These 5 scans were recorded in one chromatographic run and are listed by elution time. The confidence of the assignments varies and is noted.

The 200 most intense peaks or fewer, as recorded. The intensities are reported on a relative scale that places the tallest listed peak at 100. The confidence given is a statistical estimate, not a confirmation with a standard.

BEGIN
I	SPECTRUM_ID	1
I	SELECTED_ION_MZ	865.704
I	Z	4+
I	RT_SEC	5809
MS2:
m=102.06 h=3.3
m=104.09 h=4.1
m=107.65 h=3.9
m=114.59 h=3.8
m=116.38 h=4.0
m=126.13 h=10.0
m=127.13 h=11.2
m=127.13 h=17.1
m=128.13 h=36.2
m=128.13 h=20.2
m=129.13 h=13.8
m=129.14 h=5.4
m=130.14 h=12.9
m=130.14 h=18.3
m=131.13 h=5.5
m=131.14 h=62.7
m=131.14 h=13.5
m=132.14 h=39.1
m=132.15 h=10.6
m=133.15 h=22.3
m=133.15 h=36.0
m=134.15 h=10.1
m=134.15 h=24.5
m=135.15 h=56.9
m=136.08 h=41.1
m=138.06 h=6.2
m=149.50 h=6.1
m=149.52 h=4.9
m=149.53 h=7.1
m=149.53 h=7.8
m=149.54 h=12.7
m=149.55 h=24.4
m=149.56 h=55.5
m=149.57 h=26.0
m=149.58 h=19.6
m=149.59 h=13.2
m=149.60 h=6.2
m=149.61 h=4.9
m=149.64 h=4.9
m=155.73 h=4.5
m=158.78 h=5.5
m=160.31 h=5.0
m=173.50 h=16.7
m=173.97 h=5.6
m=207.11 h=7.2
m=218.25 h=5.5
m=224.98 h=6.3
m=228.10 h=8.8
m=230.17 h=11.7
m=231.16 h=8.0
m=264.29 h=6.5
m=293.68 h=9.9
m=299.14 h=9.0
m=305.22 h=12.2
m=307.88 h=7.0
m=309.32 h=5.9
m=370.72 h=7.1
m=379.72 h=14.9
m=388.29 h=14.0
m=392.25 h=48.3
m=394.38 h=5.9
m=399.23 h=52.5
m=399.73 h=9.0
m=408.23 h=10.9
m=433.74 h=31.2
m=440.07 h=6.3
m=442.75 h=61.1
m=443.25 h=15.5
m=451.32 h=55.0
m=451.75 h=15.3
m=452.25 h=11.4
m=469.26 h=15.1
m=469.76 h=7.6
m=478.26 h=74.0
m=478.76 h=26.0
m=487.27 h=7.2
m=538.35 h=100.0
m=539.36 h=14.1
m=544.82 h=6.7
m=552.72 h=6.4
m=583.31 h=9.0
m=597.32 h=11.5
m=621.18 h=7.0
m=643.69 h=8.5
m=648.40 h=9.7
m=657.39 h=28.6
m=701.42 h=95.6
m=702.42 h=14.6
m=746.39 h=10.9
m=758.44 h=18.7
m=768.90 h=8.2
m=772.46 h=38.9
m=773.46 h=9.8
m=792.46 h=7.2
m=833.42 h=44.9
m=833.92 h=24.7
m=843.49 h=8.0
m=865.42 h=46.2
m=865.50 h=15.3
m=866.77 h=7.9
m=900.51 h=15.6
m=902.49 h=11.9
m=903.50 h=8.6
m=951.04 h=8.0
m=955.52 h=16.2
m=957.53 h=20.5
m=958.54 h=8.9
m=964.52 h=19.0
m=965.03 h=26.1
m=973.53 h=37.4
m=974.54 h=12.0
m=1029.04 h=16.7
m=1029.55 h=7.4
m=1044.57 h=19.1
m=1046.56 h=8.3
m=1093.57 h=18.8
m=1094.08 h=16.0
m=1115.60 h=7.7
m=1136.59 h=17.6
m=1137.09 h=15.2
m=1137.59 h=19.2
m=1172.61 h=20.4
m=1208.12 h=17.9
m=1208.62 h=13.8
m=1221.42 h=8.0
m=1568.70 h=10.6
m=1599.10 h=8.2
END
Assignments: 451.32 y1, 538.35 y2, 701.42 y3, 772.46 y4, 843.49 y5, 900.51 y6, 957.53 y7, 1044.57 y8, 1115.60 y9, 1046.56 y15²⁺, 392.25 b1, 657.39 b4, 758.44 b5, 902.49 b7, 973.53 b8, 1136.59 b9, 964.52 b14²⁺, 1029.04 b15²⁺, 1093.57 b16²⁺, 1172.61 b18²⁺, 1208.12 b19²⁺, 955.52 b8-H2O, 648.40 SQK(tmtpro) internal, 102.06 imm. E, 136.08 imm. Y, 305.22 cleaved tag, 126.13 reporter, 127.13 reporter, 127.13 reporter, 128.13 reporter, 128.13 reporter, 129.13 reporter, 129.14 reporter, 130.14 reporter, 130.14 reporter, 131.13 reporter, 131.14 reporter, 131.14 reporter, 132.14 reporter, 132.15 reporter, 133.15 reporter, 133.15 reporter, 134.15 reporter, 134.15 reporter, 135.15 reporter, 539.36 y2 13C, 702.42 y3 13C, 773.46 y4 13C, 903.50 b7 13C, 958.54 y7 13C, 965.03 b14²⁺ 13C, 974.54 b8 13C, 1029.55 b15²⁺ 13C, 1094.08 b16²⁺ 13C, 1137.59 b9 13C, 1208.62 b19²⁺ 13C
Peptide candidates: {"(tmtpro)-SPPATGSAYGSSQK(tmtpro)EESAASGGAAYSK(tmtpro) at M+1": "99%"}
Molecular formula: C130[13C]21H239N33[15N]6O52 | Bonds covered: 19 of 26

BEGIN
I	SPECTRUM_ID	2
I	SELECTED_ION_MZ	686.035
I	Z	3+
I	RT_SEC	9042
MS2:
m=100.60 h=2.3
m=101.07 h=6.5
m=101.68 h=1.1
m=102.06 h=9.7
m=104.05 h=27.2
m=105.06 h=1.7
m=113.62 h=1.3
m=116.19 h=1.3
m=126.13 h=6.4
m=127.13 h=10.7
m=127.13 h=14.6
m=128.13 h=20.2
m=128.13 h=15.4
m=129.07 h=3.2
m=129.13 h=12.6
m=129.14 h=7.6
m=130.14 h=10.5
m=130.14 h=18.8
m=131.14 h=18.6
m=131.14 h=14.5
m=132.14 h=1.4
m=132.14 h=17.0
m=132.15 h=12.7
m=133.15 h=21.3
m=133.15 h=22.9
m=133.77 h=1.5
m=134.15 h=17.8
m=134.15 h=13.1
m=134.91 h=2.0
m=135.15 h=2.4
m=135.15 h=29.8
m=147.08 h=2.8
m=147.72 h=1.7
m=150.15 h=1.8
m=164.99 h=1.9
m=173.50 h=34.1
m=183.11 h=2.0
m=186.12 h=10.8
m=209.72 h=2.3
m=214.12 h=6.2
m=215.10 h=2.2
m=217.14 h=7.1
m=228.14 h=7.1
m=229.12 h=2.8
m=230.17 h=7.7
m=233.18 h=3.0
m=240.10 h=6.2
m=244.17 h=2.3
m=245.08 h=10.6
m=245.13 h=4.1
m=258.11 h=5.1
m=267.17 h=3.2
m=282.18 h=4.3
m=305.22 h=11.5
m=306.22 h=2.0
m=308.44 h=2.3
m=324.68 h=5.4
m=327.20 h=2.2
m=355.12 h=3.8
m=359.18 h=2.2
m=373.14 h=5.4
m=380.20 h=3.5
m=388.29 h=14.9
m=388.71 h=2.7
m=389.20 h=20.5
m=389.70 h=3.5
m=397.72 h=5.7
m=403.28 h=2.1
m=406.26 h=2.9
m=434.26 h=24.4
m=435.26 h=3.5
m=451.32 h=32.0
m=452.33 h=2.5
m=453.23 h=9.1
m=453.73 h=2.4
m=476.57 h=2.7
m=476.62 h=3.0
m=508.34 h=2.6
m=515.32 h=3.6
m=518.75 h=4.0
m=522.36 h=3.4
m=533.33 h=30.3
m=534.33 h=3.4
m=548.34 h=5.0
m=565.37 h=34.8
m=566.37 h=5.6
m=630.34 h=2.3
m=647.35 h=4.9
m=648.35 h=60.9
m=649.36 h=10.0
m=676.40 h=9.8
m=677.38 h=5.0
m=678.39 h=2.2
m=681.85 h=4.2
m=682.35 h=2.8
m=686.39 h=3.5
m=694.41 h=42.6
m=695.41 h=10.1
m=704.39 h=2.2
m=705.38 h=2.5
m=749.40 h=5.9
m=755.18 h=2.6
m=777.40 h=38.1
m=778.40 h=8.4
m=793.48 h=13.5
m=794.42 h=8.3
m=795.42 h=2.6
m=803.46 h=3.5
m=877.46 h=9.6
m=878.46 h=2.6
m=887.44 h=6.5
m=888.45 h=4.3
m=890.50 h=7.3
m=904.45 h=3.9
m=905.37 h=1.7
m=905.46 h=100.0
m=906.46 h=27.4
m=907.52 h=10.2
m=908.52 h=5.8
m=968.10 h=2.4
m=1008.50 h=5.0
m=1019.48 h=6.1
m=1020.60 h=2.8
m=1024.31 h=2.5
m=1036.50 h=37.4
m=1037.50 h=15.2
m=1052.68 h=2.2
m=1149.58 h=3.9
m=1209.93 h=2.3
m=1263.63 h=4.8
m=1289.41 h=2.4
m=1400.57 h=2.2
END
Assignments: 451.32 y1, 565.37 y2, 694.41 y3, 793.48 y4, 907.52 y5, 1020.60 y6, 434.26 b1, 533.33 b2, 648.35 b3, 777.40 b4, 905.46 b5, 1036.50 b6, 1149.58 b7, 1263.63 b8, 548.34 y2-NH3, 676.40 y3-H2O, 677.38 y3-NH3, 890.50 y5-NH3, 515.32 b2-H2O, 630.34 b3-H2O, 887.44 b5-H2O, 1019.48 b6-NH3, 406.26 a1, 749.40 a4, 877.46 a5, 1008.50 a6, 186.12 NV-CO internal, 214.12 NV internal, 215.10 VD internal, 217.14 ML-CO internal, 228.14 LN internal, 229.12 VQ(deam) internal, 240.10 EQ-H2O internal, 245.08 DE internal, 245.13 ML internal, 258.11 EQ internal, 327.20 LNV internal, 355.12 DEQ-H2O internal, 359.18 MLN internal, 373.14 DEQ internal, 101.07 imm. Q, 102.06 imm. E, 104.05 imm. M, 305.22 cleaved tag, 126.13 reporter, 127.13 reporter, 127.13 reporter, 128.13 reporter, 128.13 reporter, 129.13 reporter, 129.14 reporter, 130.14 reporter, 130.14 reporter, 131.14 reporter, 131.14 reporter, 132.14 reporter, 132.14 reporter, 132.15 reporter, 133.15 reporter, 133.15 reporter, 134.15 reporter, 134.15 reporter, 135.15 reporter, 135.15 reporter, 105.06 imm. M 13C, 306.22 cleaved tag 13C, 435.26 b1 13C, 452.33 y1 13C, 534.33 b2 13C, 566.37 y2 13C, 649.36 b3 13C, 678.39 y3-NH3 13C, 695.41 y3 13C, 778.40 b4 13C, 878.46 a5 13C, 888.45 b5-H2O 13C, 906.46 b5 13C, 908.52 y5 13C, 1037.50 b6 13C
Peptide candidates: {"(tmtpro)-EVDEQMLNVQ(deam)NK(tmtpro)": "99%"}
Molecular formula: C75[13C]14H148N18[15N]4O30S | Bonds covered: 11 of 11

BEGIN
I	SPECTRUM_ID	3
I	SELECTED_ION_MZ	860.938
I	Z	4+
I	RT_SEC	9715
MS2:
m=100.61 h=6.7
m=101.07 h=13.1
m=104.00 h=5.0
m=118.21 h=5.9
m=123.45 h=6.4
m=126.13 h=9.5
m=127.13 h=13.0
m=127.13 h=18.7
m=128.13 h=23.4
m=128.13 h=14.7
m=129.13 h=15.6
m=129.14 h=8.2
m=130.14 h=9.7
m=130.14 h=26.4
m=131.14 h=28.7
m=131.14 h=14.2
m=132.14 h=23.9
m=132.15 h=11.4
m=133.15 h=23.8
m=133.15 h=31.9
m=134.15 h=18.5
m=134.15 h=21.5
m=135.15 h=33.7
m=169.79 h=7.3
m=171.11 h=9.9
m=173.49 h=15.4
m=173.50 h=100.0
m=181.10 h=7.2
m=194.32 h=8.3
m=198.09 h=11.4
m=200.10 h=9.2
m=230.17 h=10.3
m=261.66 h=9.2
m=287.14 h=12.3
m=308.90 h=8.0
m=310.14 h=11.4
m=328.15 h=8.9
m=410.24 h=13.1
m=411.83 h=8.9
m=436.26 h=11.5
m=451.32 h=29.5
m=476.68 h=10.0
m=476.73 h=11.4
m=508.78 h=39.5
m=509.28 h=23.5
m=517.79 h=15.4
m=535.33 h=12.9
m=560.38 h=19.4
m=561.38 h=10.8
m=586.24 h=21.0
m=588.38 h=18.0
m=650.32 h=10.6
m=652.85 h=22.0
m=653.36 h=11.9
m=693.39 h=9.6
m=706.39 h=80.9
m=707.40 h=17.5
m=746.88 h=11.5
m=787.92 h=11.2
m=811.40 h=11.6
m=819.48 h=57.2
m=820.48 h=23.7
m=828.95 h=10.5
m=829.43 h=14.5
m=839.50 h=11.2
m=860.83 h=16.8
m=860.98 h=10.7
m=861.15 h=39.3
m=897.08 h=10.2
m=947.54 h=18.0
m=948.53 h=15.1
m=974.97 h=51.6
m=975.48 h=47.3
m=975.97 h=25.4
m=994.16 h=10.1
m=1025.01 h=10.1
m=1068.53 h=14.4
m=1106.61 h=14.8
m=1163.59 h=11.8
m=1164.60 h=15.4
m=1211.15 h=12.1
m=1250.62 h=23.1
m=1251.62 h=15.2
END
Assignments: 451.32 y1, 588.38 y2, 1163.59 y7, 1250.62 y8, 746.88 y10²⁺, 811.40 y11²⁺, 974.97 y14²⁺, 650.32 y14³⁺, 436.26 b1, 535.33 b2, 706.39 b5, 819.48 b6, 947.54 b7, 829.43 y4-NH3, 287.14 QSA internal, 310.14 PTE-H2O internal, 328.15 PTE internal, 586.24 PTEEE internal, 101.07 imm. Q, 126.13 reporter, 127.13 reporter, 127.13 reporter, 128.13 reporter, 128.13 reporter, 129.13 reporter, 129.14 reporter, 130.14 reporter, 130.14 reporter, 131.14 reporter, 131.14 reporter, 132.14 reporter, 132.15 reporter, 133.15 reporter, 133.15 reporter, 134.15 reporter, 134.15 reporter, 135.15 reporter, 707.40 b5 13C, 820.48 b6 13C, 948.53 b7 13C, 975.48 y14²⁺ 13C, 975.97 y14²⁺ 13C2, 1164.60 y7 13C, 1251.62 y8 13C
Peptide candidates: {"(tmtpro)-MVGGGLQSAQASVPTEEELSSTEEEHK(tmtpro) at M+2": "90%"}
Molecular formula: C132[13C]14H238N34[15N]4O54S | Bonds covered: 12 of 26

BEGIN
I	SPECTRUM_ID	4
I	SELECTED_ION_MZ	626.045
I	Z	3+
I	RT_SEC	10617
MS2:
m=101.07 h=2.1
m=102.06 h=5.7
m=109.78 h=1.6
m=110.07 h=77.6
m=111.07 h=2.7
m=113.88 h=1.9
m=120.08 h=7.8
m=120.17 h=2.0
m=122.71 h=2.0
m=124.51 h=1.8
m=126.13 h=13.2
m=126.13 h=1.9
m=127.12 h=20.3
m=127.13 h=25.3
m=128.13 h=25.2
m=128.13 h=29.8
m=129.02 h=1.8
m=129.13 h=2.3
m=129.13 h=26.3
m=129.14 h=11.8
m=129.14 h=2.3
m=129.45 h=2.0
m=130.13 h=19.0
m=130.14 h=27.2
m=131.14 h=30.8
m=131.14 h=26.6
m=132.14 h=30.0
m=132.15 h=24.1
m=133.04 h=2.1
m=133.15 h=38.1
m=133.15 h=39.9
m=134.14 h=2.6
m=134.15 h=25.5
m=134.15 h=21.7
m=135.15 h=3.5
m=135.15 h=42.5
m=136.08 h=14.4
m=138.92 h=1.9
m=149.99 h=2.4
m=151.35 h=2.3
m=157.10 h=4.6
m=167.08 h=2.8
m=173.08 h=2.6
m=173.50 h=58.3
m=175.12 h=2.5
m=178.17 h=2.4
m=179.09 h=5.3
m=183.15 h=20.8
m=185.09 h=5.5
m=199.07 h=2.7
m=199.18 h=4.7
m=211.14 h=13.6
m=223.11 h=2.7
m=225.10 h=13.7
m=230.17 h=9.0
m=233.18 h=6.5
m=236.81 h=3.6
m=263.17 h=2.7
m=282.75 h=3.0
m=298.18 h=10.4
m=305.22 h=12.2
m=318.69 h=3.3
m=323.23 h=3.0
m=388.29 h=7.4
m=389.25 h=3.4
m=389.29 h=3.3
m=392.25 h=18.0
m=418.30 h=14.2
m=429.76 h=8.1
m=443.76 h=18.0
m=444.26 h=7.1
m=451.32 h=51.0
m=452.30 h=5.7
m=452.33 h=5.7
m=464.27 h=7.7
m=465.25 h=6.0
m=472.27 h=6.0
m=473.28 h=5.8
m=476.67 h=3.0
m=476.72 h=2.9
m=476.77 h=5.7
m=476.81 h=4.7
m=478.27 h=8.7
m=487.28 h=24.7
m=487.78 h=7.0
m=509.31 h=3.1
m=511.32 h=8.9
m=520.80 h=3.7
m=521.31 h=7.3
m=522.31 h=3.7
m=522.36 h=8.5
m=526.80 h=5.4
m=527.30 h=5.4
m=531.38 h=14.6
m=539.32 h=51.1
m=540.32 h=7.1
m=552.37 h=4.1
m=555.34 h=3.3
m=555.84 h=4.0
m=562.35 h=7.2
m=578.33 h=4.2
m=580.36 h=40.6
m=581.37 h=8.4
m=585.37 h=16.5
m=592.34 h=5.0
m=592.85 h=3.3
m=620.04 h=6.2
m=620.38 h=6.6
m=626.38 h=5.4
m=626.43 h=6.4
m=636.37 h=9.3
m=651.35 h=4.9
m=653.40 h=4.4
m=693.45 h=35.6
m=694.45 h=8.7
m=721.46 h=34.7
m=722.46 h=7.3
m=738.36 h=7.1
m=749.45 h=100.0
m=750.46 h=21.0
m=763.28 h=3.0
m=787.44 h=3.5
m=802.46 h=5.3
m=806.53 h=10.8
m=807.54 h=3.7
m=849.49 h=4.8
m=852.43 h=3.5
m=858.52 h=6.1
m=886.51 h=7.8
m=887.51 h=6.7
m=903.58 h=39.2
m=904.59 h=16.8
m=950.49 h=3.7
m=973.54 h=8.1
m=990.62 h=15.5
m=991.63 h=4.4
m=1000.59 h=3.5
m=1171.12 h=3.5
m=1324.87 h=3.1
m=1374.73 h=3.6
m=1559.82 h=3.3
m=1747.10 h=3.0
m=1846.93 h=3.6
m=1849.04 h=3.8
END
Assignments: no ion series assigned
Peptide candidates: not identified

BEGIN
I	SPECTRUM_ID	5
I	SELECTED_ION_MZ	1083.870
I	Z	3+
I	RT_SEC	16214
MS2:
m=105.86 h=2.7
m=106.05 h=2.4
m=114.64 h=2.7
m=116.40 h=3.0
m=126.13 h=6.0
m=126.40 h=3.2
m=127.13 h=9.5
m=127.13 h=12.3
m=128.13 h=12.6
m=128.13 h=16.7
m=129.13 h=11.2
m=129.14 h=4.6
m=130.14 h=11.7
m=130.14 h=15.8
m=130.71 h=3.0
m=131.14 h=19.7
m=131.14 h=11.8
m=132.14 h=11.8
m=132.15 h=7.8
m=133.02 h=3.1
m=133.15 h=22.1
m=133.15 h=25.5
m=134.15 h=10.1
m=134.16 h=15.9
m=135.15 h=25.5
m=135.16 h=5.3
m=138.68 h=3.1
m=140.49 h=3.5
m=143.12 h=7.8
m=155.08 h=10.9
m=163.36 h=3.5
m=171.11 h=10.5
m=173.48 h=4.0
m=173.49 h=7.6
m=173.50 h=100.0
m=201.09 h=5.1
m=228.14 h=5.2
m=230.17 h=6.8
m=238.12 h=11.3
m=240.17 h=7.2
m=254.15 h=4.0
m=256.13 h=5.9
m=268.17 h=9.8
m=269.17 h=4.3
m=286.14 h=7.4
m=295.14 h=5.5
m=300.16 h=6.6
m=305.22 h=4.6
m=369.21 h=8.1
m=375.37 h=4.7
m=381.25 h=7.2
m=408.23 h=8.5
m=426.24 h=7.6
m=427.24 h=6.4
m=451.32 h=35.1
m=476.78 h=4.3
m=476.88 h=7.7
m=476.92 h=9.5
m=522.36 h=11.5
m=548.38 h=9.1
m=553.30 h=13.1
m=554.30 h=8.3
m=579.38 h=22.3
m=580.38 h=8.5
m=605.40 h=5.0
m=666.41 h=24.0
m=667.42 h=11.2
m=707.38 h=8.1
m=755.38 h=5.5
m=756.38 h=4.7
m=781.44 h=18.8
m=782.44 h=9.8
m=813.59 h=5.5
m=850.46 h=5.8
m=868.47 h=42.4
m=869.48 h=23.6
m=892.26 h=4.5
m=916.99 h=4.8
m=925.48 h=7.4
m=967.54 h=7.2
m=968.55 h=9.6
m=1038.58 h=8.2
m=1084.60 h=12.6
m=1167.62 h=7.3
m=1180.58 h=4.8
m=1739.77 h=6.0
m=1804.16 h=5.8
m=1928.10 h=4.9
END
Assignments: 451.32 y1, 522.36 y2, 579.38 y3, 666.41 y4, 781.44 y5, 868.47 y6, 967.54 y7, 1038.58 y8, 1167.62 y9, 286.14 b3, 553.30 b6, 925.48 b9, 850.46 y6-H2O, 238.12 PGT-H2O internal, 256.13 PGT internal, 268.17 PGI internal, 300.16 GLE internal, 369.21 PGTL internal, 381.25 PGIL internal, 426.24 PGTLG internal, 305.22 cleaved tag, 126.13 reporter, 127.13 reporter, 127.13 reporter, 128.13 reporter, 128.13 reporter, 129.13 reporter, 129.14 reporter, 130.14 reporter, 130.14 reporter, 131.14 reporter, 131.14 reporter, 132.14 reporter, 132.15 reporter, 133.15 reporter, 133.15 reporter, 134.15 reporter, 134.16 reporter, 135.15 reporter, 135.16 reporter, 269.17 PGI internal 13C, 554.30 b6 13C, 580.38 y3 13C, 667.42 y4 13C, 782.44 y5 13C, 869.48 y6 13C
Peptide candidates: {"VGEPGILC(cam)VDC(cam)SEAGPGTLGLEAVSDSGAK(tmtpro)": "90%"}
Molecular formula: C130[13C]7H226N34[15N]2O50S2 | Bonds covered: 12 of 29

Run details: Source species: Mus musculus. Cleavage enzyme: trypsin. How were the spectra acquired? On Orbitrap Fusion, using HCD.